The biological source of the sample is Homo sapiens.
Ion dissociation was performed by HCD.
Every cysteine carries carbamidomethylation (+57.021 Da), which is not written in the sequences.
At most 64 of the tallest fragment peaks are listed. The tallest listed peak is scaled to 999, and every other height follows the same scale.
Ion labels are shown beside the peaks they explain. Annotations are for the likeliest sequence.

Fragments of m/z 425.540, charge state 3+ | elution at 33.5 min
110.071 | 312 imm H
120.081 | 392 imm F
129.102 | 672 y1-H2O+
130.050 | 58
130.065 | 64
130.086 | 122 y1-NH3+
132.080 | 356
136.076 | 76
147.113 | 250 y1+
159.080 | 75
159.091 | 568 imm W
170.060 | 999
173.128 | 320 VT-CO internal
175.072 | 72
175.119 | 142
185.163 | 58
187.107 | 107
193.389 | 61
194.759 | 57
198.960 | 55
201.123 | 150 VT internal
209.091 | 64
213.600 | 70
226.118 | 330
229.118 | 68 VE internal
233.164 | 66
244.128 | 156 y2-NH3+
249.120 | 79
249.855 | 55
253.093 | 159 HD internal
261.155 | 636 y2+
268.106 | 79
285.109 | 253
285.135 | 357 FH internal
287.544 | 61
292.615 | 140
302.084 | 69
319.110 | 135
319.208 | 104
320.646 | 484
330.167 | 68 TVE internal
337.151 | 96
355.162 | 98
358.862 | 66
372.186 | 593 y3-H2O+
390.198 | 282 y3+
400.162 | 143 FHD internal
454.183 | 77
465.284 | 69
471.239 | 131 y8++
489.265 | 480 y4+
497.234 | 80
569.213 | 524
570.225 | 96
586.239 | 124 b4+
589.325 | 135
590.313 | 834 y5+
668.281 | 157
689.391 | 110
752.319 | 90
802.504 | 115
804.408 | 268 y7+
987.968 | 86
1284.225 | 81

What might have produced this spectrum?
WFHDVTVENK (probable)

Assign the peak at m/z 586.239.
The annotation at m/z 586.239 is b4+, which stands for the first 4 residues (WFHD), charge 1+.

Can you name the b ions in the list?
b4.